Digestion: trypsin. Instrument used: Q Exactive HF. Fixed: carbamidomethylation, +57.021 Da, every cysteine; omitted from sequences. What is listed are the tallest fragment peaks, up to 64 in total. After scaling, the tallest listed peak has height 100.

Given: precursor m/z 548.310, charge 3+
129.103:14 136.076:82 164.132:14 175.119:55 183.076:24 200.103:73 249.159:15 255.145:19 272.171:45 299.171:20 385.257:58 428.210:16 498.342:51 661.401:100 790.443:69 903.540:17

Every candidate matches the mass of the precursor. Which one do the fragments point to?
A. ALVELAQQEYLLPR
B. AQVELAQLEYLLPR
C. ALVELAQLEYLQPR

The answer is AQVELAQLEYLLPR, option B.

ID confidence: very strong, 99%
Peak assignments: 175.12 is y1, 272.17 is y2, 385.26 is y3, 498.34 is y4, 661.40 is y5, 790.44 is y6, 903.54 is y7, 200.10 is b2, 299.17 is b3, 428.21 is b4, 255.15 is y2-NH3, 183.08 is b2-NH3, 136.08 is imm. Y